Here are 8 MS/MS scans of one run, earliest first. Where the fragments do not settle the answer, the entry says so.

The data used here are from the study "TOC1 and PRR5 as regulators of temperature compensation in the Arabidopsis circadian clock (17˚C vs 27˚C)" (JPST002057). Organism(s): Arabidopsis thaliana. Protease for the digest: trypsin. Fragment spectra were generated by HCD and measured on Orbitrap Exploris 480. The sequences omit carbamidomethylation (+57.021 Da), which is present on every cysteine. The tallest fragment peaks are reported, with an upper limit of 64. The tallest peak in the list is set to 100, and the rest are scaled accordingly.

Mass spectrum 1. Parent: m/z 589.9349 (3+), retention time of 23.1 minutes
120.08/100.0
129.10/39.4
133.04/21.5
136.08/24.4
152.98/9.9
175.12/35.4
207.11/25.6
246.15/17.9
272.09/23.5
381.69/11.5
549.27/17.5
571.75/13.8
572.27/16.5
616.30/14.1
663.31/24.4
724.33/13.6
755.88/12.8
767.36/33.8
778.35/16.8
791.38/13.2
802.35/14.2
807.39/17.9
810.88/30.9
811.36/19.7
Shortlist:
1. FSADRVDAQDNSSEAR	firm
Interpreted peaks:
y1 175.12
y2 246.15
y5 549.27
y6 663.31
y7 778.35
y14(2+) 767.36
y15(2+) 810.88
b7 791.38
y15-NH3(2+) 802.35
a2 207.11
immonium F 120.08

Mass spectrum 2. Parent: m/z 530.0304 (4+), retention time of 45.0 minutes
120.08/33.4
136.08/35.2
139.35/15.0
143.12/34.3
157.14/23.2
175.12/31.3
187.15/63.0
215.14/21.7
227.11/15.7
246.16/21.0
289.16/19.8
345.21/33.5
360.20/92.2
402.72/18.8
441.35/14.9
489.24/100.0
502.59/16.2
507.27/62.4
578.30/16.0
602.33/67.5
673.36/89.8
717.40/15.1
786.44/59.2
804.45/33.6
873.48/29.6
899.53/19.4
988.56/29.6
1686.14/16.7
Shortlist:
1. TIEELQQKILCGKSENAR	good
Interpreted peaks:
y1 175.12
y2 246.16
y3 360.20
y4 489.24
b2 215.14
a2 187.15
Likely interfering peptide: AVAHQPISIAIEAGGR/3 at m/z 530.63, with y3 289.16, b5 507.27, y6 602.33, y7 673.36, y9 873.48, b10 988.56

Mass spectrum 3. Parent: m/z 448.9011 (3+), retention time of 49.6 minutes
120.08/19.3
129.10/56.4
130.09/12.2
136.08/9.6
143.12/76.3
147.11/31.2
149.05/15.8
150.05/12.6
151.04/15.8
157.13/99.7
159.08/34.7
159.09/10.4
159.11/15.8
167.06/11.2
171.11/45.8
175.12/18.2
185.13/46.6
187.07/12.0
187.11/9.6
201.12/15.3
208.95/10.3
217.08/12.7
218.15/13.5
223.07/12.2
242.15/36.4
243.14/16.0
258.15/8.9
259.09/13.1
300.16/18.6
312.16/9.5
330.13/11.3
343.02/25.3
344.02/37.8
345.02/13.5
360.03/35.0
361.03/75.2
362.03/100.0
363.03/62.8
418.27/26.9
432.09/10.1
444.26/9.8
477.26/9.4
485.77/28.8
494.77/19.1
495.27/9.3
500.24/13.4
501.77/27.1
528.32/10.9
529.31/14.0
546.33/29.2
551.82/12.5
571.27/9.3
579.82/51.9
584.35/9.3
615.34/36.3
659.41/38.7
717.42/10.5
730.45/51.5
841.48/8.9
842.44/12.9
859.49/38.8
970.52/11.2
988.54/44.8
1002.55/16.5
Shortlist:
1. DAGVDGLVKWER	good
Interpreted peaks:
y1 175.12
y5 717.42
y7(2+) 444.26
y8 1002.55
y8(2+) 501.77
y10(2+) 579.82
y11(2+) 615.34
b2 187.07
a2 159.08
immonium W 159.09

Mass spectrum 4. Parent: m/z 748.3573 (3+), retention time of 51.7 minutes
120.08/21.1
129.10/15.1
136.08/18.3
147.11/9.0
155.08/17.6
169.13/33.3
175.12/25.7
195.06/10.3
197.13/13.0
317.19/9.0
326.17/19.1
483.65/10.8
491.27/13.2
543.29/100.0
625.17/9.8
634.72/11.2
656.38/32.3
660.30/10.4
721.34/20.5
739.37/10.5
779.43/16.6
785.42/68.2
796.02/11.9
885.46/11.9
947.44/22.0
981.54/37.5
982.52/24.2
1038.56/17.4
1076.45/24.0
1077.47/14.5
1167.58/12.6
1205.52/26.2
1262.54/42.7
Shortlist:
1. AGSFRDSPEEEGPVELPEAAR	good
Interpreted peaks:
y1 175.12
y3 317.19
y5 543.29
y6 656.38
y7 785.42
y9 981.54
y9(2+) 491.27
y10 1038.56
b7 721.34
b9 947.44
b11 1205.52
b12 1262.54
internal GP 155.08
internal PV-CO 169.13
internal PV 197.13
internal PVE 326.17
immonium F 120.08

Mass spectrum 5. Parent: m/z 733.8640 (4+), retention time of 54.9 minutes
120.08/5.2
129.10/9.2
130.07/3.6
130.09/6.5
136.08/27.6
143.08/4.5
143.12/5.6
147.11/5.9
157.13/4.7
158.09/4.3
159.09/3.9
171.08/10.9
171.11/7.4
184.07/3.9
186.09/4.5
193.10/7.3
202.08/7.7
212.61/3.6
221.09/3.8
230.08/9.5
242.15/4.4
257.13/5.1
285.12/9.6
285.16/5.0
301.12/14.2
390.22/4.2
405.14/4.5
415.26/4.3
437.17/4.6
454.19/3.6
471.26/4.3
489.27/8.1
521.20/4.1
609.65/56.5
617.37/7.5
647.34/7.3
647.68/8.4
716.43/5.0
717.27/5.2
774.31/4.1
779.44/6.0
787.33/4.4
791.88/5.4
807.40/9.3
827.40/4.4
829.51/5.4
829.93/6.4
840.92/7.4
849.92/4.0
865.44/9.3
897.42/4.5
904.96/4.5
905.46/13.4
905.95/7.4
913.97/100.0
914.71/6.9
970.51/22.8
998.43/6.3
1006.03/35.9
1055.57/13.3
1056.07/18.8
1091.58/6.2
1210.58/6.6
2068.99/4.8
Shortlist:
1. GGSTGYDNAVALPAGGRGDEEELVKENVK	good
Interpreted peaks:
y1 147.11
y4 489.27
y5 617.37
y6 716.43
y7 829.51
y15(2+) 829.93
y16(2+) 865.44
y17(2+) 913.97
y17(3+) 609.65
y18(2+) 970.51
y19(2+) 1006.03
y20(2+) 1055.57
b3 202.08
y1-H2O 129.10
y1-NH3 130.09
y4-H2O 471.26
y17-H2O(2+) 904.96
y17-NH3(2+) 905.46
b3-H2O 184.07
b4-H2O 285.12
internal AV-CO 143.12
internal NA-CO 158.09
internal AV 171.11
internal NA 186.09
internal GY-CO 193.10
internal GY 221.09
internal DN 230.08
internal AVA 242.15
internal NAV 285.16
internal DNA 301.12
internal TGYD 437.17
immonium Y 136.08
y20(2+) 13C 1056.07

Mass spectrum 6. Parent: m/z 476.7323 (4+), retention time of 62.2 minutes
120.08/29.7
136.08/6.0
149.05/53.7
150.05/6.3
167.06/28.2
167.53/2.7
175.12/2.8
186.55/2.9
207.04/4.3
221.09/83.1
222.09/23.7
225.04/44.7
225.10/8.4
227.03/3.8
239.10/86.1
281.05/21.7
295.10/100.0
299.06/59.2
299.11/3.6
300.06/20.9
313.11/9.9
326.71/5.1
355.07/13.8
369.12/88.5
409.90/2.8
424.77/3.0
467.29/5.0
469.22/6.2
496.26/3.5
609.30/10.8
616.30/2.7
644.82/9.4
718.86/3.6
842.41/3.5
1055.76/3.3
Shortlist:
1. HSPFFAGYRPQFYMR	good
Interpreted peaks:
y1 175.12
y9(2+) 609.30
b2 225.10
b4 469.22
b5 616.30
b11(2+) 644.82
immonium F 120.08
immonium Y 136.08

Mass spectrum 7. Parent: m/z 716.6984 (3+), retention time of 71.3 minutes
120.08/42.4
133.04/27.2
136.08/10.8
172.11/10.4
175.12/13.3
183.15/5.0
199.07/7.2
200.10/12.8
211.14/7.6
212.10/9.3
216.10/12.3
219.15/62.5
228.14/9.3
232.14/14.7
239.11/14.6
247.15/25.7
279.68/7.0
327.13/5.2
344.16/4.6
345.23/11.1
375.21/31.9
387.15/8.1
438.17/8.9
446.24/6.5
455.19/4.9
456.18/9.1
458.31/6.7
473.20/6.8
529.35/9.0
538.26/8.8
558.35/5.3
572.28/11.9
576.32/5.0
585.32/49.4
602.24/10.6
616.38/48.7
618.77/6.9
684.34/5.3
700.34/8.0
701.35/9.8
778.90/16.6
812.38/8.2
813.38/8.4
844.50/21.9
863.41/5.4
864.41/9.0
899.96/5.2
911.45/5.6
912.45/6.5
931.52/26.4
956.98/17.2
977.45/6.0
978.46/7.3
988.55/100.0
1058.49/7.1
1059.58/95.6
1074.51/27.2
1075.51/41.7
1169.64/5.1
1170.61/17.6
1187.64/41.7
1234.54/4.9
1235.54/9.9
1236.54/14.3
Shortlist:
1. (ac)-GHLIPQTGDEETELGLAAVR	tentative
2. QENTEISREQSRNVSITR at M+1	speculative
Another sequence also explains some of the peaks.
Interpreted peaks, assuming the first:
y1 175.12
y3 345.23
y5 529.35
y11 1187.64
y17(2+) 899.96
b4(2+) 232.14
y11-H2O 1169.64
y11-NH3 1170.61
y11-H2O(2+) 585.32
Likely interfering peptide: FVQAGSEVSALLGR/2 at m/z 717.39, with b2 247.15, b3 375.21, b4 446.24, y4 458.31, y6 616.38, y8 844.50, y9 931.52, y10 988.55, y11 1059.58

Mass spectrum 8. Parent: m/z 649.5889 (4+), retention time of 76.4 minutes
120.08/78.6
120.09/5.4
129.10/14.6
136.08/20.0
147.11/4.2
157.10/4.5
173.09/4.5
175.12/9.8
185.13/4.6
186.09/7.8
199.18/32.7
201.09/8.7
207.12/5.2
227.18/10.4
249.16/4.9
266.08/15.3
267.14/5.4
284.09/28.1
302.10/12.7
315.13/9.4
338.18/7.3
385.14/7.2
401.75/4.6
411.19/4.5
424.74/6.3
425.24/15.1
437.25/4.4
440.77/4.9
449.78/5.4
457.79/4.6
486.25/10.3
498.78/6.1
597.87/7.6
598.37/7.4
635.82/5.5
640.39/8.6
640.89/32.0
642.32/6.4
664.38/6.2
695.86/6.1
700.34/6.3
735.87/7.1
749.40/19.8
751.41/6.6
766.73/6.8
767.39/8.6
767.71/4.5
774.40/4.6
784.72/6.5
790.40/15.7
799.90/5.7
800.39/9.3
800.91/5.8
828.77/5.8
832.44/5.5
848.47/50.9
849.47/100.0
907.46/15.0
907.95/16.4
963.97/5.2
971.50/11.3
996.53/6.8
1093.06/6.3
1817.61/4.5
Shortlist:
1. LLANELQSKQAEAIDFMGASFRR	good
Interpreted peaks:
y1 175.12
y8 971.50
y8(2+) 486.25
y11(2+) 635.82
y12(2+) 700.34
y13(2+) 735.87
y14(2+) 799.90
y16(2+) 907.46
y20(3+) 766.73
y21(3+) 790.40
b2 227.18
y6-H2O(2+) 338.18
a2 199.18
internal ANE 315.13
immonium F 120.08